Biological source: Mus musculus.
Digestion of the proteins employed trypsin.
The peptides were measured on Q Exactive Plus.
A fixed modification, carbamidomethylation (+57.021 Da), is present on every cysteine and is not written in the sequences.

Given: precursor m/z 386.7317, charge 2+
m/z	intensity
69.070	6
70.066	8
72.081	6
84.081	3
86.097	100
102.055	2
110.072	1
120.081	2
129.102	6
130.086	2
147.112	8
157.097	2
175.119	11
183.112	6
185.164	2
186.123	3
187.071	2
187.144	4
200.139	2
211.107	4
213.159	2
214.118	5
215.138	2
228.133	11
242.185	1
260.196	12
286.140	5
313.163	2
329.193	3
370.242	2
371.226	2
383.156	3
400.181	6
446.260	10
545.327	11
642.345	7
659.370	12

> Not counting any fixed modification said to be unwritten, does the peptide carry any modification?
The answer is no.

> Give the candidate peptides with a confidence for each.
INVGEIK 0.99

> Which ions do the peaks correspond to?
72.081 (Imm-V), 84.081 (Imm-K-NH3), 86.097 (Imm-L/I), 102.055 (Imm-E), 129.102 (y1-H2O), 130.086 (y1-NH3), 147.112 (y1), 157.097 (internal VG), 186.123 (internal NV-CO), 187.071 (internal GE), 200.139 (a2), 211.107 (b2-NH3), 214.118 (internal NV), 228.133 (b2), 242.185 (y2-H2O), 260.196 (y2), 286.140 (internal VGE), 371.226 (y3-H2O), 400.181 (internal NVGE), 446.260 (y4), 545.327 (y5), 642.345 (y6-NH3), 659.370 (y6)